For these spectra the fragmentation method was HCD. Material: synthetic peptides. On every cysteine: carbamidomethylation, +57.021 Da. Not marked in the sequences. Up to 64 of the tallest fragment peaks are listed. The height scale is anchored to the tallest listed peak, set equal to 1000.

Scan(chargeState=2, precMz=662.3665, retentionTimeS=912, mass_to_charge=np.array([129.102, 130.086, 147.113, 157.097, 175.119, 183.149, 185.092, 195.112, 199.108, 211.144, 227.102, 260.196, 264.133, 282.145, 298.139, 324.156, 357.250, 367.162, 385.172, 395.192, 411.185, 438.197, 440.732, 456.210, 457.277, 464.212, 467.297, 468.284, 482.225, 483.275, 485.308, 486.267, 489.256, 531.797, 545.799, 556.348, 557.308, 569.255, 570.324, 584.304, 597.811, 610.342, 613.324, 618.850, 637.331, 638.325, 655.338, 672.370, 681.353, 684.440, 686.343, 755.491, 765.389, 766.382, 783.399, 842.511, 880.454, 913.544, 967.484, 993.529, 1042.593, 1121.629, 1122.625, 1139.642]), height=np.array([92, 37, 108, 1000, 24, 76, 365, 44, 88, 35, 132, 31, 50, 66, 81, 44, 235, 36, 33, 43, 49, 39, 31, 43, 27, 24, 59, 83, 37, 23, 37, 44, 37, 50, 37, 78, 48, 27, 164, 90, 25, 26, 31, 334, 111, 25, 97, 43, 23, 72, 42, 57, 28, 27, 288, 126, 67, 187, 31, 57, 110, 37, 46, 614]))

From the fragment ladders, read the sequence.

A neutral mass of 1322.718 Da follows from the precursor at m/z 662.3665 with charge 2+.

Reading from the C-terminal end, the y series starts at water plus a proton (19.018):
y1 147.113: +128.095 = K
y2 260.196: +113.083 = L/I
y3 357.250: +97.054 = P
y4 485.308: +128.058 = Q
y5 556.348: +71.040 = A
y6 684.440: +128.092 = K
y8 842.511: +158.071 = a gap consistent with A + S, or G + T
y9 913.544: +71.033 = A
y10 1042.593: +129.049 = E
y11 1139.642: +97.049 = P
Difference between MH+ and the last y ion: 184.08 = a gap consistent with P + S

b series read N-terminus first; origin at a proton (1.007):
b2 185.092: +184.085 = a gap consistent with P + S
b3 282.145: +97.053 = P
b4 411.185: +129.040 = E
b5 482.225: +71.040 = A
b6 569.255: +87.030 = S
b(n) 967.484: +398.229 = an unresolved gap
What remains between the final b ion and the whole peptide (MH+, less water)? 338.23 = an unresolved gap

Across the two ladders, b 569.255 to the complement of y 684.440: 71.04 = A

These singly charged ions give only part of the sequence: <184.085>PEASAKAQPLK. L is written for L/I.

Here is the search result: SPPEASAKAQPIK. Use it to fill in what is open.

Gap 184.085 -> SP (184.085)
The peptide's calculated mass is 1322.719 Da.

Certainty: high
Fragment matches:
ion	m/z
y1-H2O	129.102
y1-NH3	130.086
y1	147.113
a2	157.097
internal PI-CO	183.149
b2	185.092
internal PP	195.112
internal PE-CO	199.108
internal PI	211.144
internal PE	227.102
y2	260.196
b3-H2O	264.133
b3	282.145
internal PEA	298.139
internal PPE	324.156
y3	357.250
internal PEAS	385.172
internal PPEA	395.192
b4	411.185
internal PEASA	456.210
y9++	457.277
b5-H2O	464.212
y4-H2O	467.297
y4-NH3	468.284
b5	482.225
y4	485.308
y5	556.348
b6	569.255
y11++	570.324
internal PEASAK	584.304
y12-NH3++	610.342
y12++	618.850
y6	684.440
y8	842.511
y9	913.544
b10	967.484
y10	1042.593
y11-H2O	1121.629
y11-NH3	1122.625
y11	1139.642